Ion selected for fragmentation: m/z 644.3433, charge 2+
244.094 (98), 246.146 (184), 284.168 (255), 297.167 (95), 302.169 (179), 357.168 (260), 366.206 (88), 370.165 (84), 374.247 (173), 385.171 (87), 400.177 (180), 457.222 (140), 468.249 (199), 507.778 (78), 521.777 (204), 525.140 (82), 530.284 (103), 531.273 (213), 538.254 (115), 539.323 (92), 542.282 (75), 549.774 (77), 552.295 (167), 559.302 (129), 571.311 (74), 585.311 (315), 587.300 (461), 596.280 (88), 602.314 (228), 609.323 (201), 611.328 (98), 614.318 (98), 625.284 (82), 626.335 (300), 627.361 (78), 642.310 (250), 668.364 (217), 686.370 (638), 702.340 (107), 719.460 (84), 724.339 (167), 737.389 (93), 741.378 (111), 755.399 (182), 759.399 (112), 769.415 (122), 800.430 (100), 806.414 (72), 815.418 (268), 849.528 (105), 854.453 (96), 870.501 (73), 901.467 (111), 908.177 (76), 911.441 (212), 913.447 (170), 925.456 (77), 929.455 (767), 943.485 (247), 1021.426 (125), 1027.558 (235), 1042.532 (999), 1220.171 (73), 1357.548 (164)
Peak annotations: y2 +LN 246.146, y5 +ENI 602.314, b3 +TSL 302.169, b5 +VE 530.284, b6 +G 587.300, b7 +V 686.370, b8 +E 815.418, b9 +N 929.455, b10 +I 1042.532, y7-17 741.378, b7-18 668.364, b9-18 911.441
Ranked matches: {"TSLVEGVENILN": "99%"}
Error: +0.2 ppm
Protein: Ferritin (SAMN05444388_109126, A0A1M5S586)
Location: 9-20
Precursor neutral mass: 1286.672 Da
Cleavage: one end was not made by the enzyme
Stretches of unproven order: T1-L3, V4-E5, L11-N12

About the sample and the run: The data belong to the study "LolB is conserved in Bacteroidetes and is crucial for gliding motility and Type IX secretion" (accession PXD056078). Species sampled: Flavobacterium johnsoniae. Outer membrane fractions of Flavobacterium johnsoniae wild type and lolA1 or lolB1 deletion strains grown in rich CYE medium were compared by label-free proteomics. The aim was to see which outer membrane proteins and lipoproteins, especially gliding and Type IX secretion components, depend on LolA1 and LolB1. Membranes pelleted by ultracentrifugation, inner membrane solubilized with N-lauroylsarcosine; FASP trypsin digestion; nanoElute2 60 min gradient, C18 25 cm column; timsTOF Pro PASEF; PEAKS label-free quantification. The protein sample was treated with trypsin for digestion. The instrument in this experiment was timsTOF Pro.